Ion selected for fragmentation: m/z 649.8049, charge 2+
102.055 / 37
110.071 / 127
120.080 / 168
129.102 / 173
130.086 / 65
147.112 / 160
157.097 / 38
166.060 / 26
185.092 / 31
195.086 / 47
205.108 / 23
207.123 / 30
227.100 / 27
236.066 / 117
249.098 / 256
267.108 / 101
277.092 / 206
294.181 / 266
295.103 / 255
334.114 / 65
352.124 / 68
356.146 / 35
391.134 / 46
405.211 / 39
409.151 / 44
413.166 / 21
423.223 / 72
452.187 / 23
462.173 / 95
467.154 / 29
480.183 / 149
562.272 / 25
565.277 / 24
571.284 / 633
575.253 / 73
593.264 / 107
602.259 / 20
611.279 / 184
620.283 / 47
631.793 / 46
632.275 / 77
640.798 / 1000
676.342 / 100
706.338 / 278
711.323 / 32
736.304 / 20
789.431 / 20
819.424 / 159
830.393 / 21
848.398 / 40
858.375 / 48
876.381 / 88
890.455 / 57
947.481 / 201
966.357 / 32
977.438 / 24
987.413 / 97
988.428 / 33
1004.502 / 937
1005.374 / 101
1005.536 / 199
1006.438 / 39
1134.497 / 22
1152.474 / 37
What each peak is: imm(E) (102.055) | imm(H) (110.071) | imm(F) (120.080) | y1-H2O (129.102) | y1-NH3 (130.086) | y1 (147.112) | int HG (195.086) | int PE (227.100) | a2 (267.108) | b2-H2O (277.092) | y2 (294.181) | b2 (295.103) | b3-H2O (334.114) | b3 (352.124) | int PEE (356.146) | b4-H2O (391.134) | y3-H2O (405.211) | int GPEE (413.166) | y3 (423.223) | a5 (452.187) | b5-H2O (462.173) | b5 (480.183) | y11 2+ (571.284) | b6-H2O (575.253) | b6 (593.264) | b7-H2O (632.275) | parent-H2O 2+ (640.798) | y6 (706.338) | y7 (819.424) | b9-H2O (858.375) | b9 (876.381) | y8 (890.455) | y9 (947.481) | b10-H2O (987.413) | y10 (1004.502)
Best hit: (ac)-DHGGALGPEEFK
Match confidence: 99%
Modified residues: acetylation on the N-terminus
Formula: C57H83N15O20
Monoisotopic mass: 1297.5939 Da
Explained intensity: 78%
Species: Homo sapiens

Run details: The sample originates from Homo sapiens. The protein sample was treated with trypsin for digestion. Note that fragmentation was by HCD.